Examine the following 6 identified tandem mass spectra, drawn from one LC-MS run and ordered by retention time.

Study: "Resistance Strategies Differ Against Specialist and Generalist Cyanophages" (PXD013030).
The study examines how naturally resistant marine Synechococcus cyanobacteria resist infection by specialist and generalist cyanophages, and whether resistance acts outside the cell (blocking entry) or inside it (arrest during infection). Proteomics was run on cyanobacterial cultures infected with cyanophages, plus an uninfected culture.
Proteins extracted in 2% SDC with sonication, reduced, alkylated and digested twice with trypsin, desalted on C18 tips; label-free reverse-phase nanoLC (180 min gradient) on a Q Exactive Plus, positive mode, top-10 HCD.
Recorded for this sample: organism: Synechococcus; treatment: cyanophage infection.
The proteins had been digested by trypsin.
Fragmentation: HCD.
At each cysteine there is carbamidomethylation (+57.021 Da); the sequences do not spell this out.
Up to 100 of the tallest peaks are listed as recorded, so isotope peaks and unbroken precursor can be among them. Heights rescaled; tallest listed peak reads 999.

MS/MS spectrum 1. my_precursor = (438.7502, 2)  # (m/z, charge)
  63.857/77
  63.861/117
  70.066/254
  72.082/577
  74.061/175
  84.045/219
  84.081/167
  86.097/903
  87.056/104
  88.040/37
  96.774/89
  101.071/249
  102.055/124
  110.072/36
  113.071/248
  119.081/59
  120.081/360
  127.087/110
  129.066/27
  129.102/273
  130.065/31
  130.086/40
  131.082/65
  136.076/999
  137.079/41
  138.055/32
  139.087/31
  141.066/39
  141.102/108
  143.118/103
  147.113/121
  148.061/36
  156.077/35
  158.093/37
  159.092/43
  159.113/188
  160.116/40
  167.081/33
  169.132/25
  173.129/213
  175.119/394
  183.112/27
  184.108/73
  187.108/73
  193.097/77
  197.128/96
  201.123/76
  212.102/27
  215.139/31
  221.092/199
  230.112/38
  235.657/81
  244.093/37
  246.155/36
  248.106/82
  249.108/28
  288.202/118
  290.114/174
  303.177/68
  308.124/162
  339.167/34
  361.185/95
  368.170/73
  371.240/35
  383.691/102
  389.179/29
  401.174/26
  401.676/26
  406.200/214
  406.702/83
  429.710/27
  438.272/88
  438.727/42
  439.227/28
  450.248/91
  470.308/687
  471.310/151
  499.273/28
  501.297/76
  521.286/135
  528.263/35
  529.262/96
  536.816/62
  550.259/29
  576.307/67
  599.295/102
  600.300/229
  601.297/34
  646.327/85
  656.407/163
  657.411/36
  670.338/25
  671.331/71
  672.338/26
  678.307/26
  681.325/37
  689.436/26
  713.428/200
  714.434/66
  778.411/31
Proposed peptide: YGSVPVVR
Probability correct: 98%
PTMs: none
Elemental formula: C40H65N11O11
Calculated monoisotopic mass: 875.4865 Da
Error: -0.7 ppm
Precursor neutral mass: 875.486 Da
Ions assigned:
136.076  immonium Y
470.308  y4
72.082  immonium V
175.119  y1
70.066  immonium P
713.428  y7
221.092  b2
290.114  b3-H2O
656.407  y6
308.124  b3
471.310  y4 iso1
235.657  y4++
193.097  a2
714.434  y7 iso1
137.079  immonium Y iso1
158.093  y1-NH3
657.411  y6 iso1
389.179  b4-H2O

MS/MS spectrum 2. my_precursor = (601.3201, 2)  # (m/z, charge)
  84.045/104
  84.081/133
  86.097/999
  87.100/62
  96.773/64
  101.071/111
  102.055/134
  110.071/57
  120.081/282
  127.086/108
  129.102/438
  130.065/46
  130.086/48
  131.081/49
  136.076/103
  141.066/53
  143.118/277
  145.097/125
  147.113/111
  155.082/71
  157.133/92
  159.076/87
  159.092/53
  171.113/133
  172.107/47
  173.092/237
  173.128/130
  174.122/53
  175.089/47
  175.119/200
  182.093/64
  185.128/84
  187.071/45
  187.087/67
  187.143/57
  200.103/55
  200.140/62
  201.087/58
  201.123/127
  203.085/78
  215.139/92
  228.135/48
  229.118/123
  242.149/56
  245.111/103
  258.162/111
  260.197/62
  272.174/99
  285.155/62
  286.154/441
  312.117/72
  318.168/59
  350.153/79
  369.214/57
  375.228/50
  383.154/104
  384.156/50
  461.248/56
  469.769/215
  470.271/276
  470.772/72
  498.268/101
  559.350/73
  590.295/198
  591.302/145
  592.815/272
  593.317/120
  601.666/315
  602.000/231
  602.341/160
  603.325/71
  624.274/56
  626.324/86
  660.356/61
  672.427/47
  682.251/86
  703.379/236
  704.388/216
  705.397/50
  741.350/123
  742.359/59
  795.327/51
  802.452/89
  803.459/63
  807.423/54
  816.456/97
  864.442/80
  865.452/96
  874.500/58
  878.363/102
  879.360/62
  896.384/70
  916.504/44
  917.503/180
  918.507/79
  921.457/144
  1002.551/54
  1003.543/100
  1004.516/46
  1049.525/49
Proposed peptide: QAEAVLGWTAR
Probability correct: 95%
PTMs: none
Elemental formula: C53H84N16O16
Calculated monoisotopic mass: 1200.6251 Da
Error: +0.4 ppm
Precursor neutral mass: 1200.626 Da
Ions assigned:
86.097  immonium L/I
592.815  prec-NH3++
703.379  y6
704.388  y6 iso1
175.119  y1
590.295  y5
591.302  y5 iso1
102.055  immonium E
593.317  prec-NH3++ iso1
101.071  a1
383.154  b4-NH3
84.045  immonium E-H2O
802.452  y7
312.117  b3-NH3
182.093  b2-H2O
803.459  y7 iso1
87.100  immonium L/I iso1
200.103  b2
1002.551  y9
159.092  immonium W
384.156  b4-NH3 iso1
705.397  y6 iso2
172.107  a2

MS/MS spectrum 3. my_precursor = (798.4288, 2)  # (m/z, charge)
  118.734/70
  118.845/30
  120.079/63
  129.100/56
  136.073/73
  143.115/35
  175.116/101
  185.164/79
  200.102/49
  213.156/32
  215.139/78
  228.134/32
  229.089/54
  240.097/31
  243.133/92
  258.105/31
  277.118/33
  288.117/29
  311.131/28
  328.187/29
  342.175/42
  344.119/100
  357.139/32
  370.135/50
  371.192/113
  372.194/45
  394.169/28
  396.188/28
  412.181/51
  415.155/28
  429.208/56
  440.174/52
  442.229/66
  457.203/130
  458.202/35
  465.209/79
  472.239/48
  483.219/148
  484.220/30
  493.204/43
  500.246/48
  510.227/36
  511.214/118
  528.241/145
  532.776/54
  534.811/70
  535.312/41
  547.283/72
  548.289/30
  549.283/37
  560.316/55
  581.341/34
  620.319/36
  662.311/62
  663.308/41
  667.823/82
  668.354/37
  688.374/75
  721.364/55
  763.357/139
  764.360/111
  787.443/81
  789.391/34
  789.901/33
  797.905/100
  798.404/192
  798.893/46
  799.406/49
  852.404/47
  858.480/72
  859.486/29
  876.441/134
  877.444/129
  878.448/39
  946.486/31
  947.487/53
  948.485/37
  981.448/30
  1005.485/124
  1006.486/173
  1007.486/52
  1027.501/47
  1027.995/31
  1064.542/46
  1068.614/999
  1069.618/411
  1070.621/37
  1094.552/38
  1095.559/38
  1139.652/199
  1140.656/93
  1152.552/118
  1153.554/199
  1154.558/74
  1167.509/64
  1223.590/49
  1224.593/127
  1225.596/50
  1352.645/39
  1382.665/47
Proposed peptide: DGGNLAPLAVQGQSLR
Probability correct: 99%
PTMs: none
Elemental formula: C67H114N22O23
Calculated monoisotopic mass: 1594.8427 Da
Error: +0.2 ppm
Precursor neutral mass: 1594.843 Da
Ions assigned:
1068.614  y10
1069.618  y10 iso1
1139.652  y11
528.241  b6
457.203  b5
511.214  b6-NH3
344.119  b4
1140.656  y11 iso1
787.443  y7
688.374  y6
858.480  y8
534.811  y10++
429.208  a5
560.316  y5
440.174  b5-NH3
500.246  a6
342.175  int. GGNL
535.312  y10++ iso1
1070.621  y10 iso2
510.227  b6-H2O
458.202  b5 iso1
859.486  y8 iso1
Apparently also in the isolation window: LEQAFELTDATAER/2 at m/z 797.39, with b2 243.133, b3 371.192, b4 442.229, y5 547.283, y6 662.311, y7 763.357, y8 876.441, y9 1005.485, y10 1152.552, y11 1223.590

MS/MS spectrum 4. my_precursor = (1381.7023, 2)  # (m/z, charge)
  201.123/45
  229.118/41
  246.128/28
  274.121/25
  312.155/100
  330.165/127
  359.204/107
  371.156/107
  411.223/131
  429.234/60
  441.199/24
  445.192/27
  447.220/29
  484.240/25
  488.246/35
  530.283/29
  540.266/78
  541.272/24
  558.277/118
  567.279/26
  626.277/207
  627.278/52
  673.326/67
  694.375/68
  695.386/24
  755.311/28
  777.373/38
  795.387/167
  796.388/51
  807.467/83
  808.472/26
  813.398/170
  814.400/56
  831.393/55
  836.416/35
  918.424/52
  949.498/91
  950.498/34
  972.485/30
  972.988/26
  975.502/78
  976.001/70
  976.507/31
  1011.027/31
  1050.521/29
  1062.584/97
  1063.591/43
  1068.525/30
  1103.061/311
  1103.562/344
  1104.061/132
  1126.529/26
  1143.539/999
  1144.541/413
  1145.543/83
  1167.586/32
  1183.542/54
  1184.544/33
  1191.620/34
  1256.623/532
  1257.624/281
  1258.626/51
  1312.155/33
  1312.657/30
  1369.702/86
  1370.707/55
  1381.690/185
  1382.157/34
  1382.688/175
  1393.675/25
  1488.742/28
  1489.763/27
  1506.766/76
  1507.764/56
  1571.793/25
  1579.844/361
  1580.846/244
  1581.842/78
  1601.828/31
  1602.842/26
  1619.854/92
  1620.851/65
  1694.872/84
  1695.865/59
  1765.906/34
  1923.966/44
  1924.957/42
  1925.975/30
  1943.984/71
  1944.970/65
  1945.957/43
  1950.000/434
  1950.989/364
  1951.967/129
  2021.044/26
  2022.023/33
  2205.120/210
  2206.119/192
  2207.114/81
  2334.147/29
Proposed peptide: DLTVEPSAPSADPLILPQSGTGQEPSR
Probability correct: 99%
PTMs: none
Elemental formula: C118H192N32O44
Calculated monoisotopic mass: 2761.3770 Da
Error: +4.7 ppm
Precursor neutral mass: 2761.390 Da
Ions assigned:
1143.539  y11
1256.623  y12
1950.000  y19
1144.541  y11 iso1
1950.989  y19 iso1
1579.844  y15
1103.562  y22++ iso1
1103.061  y22++
1257.624  y12 iso1
1580.846  y15 iso1
2205.120  y22
2206.119  y22 iso1
1381.690  prec++
813.398  b8
795.387  b8-H2O
1104.061  y22++ iso2
411.223  b4-H2O
330.165  b3
558.277  b5
371.156  int. PSAD
359.204  y3
312.155  b3-H2O
1619.854  b16
1369.702  y13
1694.872  y16
1145.543  y11 iso2
2207.114  y22 iso2
540.266  b5-H2O
975.502  y19++
1581.842  y15 iso2
1506.766  b15
976.001  y19++ iso1
673.326  y6
1620.851  b16 iso1
429.234  b4
1695.865  y16 iso1
814.400  b8 iso1
1507.764  b15 iso1
1370.707  y13 iso1
831.393  y8
1183.542  b12
918.424  y9
1258.626  y12 iso2
796.388  b8-H2O iso1
201.123  a2
229.118  b2
488.246  y4
1765.906  y17
1184.544  b12 iso1
1167.586  y23++
976.507  y19++ iso2
1011.027  y20++
1601.828  b16-H2O
1068.525  b11
2334.147  y23
1050.521  b11-H2O
530.283  a5
1488.742  b15-H2O
1602.842  b16-H2O iso1
2021.044  y20
1393.675  b14
541.272  b5-H2O iso1

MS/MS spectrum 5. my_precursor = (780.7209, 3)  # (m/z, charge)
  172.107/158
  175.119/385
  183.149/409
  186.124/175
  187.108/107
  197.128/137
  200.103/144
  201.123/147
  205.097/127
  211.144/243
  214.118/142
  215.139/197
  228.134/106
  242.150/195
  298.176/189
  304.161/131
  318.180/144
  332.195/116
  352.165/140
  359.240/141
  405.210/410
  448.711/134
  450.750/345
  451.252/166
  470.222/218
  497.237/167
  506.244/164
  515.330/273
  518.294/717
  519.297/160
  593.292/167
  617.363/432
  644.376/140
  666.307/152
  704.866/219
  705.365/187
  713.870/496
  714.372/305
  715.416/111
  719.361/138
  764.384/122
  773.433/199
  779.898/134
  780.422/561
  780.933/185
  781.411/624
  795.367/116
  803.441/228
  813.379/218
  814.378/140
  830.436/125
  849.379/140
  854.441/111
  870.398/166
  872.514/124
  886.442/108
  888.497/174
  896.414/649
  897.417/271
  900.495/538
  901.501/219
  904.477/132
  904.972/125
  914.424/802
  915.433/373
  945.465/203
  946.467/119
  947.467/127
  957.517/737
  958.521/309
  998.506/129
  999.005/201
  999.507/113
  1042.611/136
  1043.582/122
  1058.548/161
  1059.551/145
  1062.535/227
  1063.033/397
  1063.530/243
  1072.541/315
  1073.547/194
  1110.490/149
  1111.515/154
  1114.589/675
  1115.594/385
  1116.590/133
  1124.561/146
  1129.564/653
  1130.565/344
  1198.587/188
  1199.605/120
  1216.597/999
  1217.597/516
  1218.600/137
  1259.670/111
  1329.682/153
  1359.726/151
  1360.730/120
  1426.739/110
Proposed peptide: SSFKDTFTPLSGDGPWVLTER
Probability correct: 99%
PTMs: none
Elemental formula: C106H158N26O34
Calculated monoisotopic mass: 2339.1434 Da
Error: -1.1 ppm
Precursor neutral mass: 2339.141 Da
Ions assigned:
1216.597  y11
914.424  b8
957.517  y8
518.294  y4
1129.564  y10
896.414  b8-H2O
900.495  y7
1217.597  y11 iso1
713.870  y13++
617.363  y5
405.210  y3
183.149  int. PL-CO
175.119  y1
915.433  b8 iso1
450.750  y7++
1130.565  y10 iso1
1072.541  y9
958.521  y8 iso1
714.372  y13++ iso1
897.417  b8-H2O iso1
211.144  int. PL
803.441  y6
704.866  y13-H2O++
901.501  y7 iso1
470.222  int. PLSGD
813.379  b7
215.139  int. LT
1073.547  y9 iso1
298.176  int. PLS
1198.587  y11-H2O
705.365  y13-H2O++ iso1
497.237  b9-H2O++
451.252  y7++ iso1
506.244  b9++
519.297  y4 iso1
1329.682  y12
666.307  b6
201.123  int. LS
1124.561  b10
814.378  b7 iso1
1218.600  y11 iso2
197.128  int. LT-H2O
448.711  b8-H2O++
304.161  y2
795.367  b7-H2O
1426.739  y13

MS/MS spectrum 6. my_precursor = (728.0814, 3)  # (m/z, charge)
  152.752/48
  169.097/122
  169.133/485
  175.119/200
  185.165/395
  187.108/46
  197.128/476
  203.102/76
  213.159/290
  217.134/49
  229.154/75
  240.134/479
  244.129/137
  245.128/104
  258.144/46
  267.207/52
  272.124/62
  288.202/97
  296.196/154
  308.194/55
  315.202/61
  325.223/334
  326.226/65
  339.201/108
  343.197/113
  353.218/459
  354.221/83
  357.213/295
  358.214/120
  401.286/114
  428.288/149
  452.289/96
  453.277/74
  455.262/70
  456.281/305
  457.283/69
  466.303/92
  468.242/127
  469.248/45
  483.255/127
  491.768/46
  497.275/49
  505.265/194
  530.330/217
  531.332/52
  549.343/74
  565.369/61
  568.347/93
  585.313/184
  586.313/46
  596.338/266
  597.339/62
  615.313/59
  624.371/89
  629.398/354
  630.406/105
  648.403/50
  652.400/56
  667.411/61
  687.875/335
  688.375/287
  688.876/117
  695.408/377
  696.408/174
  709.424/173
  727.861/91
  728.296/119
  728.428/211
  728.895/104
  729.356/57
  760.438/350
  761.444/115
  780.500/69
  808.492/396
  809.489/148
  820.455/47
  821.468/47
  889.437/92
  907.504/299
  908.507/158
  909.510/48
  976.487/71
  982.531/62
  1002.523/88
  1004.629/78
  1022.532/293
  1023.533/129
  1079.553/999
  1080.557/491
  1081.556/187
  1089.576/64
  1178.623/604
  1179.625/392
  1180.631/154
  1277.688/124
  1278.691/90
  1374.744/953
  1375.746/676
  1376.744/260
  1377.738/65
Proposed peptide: IVSGVPAAIPVVGDFMVELLR
Probability correct: 99%
PTMs: none
Elemental formula: C101H168N24O27S
Calculated monoisotopic mass: 2181.2231 Da
Error: -0.4 ppm
Precursor neutral mass: 2181.222 Da
Ions assigned:
1079.553  y9
1374.744  y12
1375.746  y12 iso1
1178.623  y10
1080.557  y9 iso1
169.133  int. VP-CO
240.134  int. PAA
197.128  int. VP
353.218  int. PAAI
808.492  b9
185.165  a2
1179.625  y10 iso1
695.408  b8
629.398  y5
760.438  y6
687.875  y12++
456.281  b5
907.504  y7
357.213  b4
1022.532  y8
213.159  b2
688.375  y12++ iso1
1376.744  y12 iso2
530.330  y4
175.119  y1
1081.556  y9 iso2
696.408  b8 iso1
908.507  y7 iso1
1180.631  y10 iso2
296.196  int. PVV
428.288  a5
809.489  b9 iso1
244.129  int. VSG
1023.533  y8 iso1
468.242  int. PVVGD
1277.688  y11
169.097  int. PA
358.214  b4 iso1
688.876  y12++ iso2
761.444  y6 iso1
401.286  y3
343.197  int. VSGV
339.201  b4-H2O
630.406  y5 iso1
288.202  y2
1278.691  y11 iso1
624.371  b7
354.221  int. PAAI iso1
457.283  b5 iso1
780.500  a9
1377.738  y12 iso3
272.124  int. VGD
667.411  a8
315.202  y5++
615.313  int. PVVGDF
531.332  y4 iso1
909.510  y7 iso2
187.108  int. VS
469.248  int. PVVGD iso1